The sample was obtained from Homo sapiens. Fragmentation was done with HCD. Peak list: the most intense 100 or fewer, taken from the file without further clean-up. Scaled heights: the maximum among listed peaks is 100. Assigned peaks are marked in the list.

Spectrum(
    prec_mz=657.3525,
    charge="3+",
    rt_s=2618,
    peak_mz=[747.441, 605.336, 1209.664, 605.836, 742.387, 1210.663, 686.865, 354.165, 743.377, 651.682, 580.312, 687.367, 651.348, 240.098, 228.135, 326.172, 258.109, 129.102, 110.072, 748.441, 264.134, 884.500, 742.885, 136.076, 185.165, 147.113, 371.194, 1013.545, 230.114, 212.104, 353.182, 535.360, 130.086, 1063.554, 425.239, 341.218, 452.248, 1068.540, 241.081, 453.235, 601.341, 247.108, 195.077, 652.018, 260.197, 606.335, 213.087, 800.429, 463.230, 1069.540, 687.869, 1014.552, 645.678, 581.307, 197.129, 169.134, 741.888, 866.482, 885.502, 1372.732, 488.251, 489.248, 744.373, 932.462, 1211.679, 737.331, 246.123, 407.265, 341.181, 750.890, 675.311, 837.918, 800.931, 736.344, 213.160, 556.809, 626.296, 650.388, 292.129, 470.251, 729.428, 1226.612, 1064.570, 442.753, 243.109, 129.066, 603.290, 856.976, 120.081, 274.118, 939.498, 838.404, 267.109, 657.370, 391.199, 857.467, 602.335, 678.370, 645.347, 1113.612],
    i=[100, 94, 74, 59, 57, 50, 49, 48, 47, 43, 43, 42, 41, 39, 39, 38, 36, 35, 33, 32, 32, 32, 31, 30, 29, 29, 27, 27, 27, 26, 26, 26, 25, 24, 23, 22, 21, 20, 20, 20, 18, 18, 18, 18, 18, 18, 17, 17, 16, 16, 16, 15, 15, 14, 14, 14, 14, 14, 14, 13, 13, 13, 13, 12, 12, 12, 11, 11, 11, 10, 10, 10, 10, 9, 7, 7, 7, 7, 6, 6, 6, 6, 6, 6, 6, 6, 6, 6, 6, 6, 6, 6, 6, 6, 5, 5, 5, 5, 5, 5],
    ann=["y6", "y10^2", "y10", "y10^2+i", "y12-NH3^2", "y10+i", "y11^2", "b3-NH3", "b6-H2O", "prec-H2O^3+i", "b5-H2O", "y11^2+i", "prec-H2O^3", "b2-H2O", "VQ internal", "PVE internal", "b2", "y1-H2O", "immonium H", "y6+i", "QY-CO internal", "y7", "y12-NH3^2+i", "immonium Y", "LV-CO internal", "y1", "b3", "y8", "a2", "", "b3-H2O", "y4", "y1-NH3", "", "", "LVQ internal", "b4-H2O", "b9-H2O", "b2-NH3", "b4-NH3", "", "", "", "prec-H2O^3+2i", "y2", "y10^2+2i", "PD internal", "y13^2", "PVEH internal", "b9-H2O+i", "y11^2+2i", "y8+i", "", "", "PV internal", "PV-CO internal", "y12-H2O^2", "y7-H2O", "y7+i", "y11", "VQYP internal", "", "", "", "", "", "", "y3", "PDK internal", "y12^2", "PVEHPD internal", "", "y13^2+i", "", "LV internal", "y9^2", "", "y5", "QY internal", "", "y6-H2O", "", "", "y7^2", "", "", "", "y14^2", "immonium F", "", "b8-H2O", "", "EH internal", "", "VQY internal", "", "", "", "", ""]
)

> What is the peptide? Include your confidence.
QELVQYPVEHPDKFLK (0.99)

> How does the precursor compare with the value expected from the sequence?
Calculated m/z: 657.3509; error: +2.4 ppm.